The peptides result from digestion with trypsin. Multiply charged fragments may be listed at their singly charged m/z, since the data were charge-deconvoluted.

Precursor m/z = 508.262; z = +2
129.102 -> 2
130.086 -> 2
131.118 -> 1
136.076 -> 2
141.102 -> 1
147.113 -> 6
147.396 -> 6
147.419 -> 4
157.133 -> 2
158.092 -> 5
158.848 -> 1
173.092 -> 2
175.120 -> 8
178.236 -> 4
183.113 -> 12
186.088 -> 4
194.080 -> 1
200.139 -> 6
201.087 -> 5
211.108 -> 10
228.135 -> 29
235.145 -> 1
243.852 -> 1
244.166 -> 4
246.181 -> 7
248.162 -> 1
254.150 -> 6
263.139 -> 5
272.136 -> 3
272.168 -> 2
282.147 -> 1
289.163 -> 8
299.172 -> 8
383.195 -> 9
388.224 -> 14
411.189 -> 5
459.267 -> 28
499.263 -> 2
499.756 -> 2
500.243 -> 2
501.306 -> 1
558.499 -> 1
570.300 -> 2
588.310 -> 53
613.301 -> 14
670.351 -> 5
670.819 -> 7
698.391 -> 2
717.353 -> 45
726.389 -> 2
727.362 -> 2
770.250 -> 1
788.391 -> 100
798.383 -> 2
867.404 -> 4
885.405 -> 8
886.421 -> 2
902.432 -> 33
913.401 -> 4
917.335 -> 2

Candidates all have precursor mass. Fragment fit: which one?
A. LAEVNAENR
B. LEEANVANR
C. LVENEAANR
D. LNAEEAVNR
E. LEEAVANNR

(D)

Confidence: 0.99
Peak assignments:
| m/z | ion |
|---|---|
| 788.391 | y7 |
| 588.310 | y5 |
| 717.353 | y6 |
| 902.432 | y8 |
| 228.135 | b2 |
| 459.267 | y4 |
| 211.108 | b2-17 |
| 289.163 | y2 |
| 175.120 | y1 |
| 885.405 | y8-17 |
| 299.172 | b3 |
| 200.139 | a2 |
| 158.092 | y1-17 |
| 411.189 | b4-17 |
| 201.087 | int(AE) |
| 186.088 | int(NA) |
| 272.136 | y2-17 |
| 173.092 | int(AE-28) |
| 570.300 | y5-18 |
| 727.362 | b7 |
| 282.147 | b3-17 |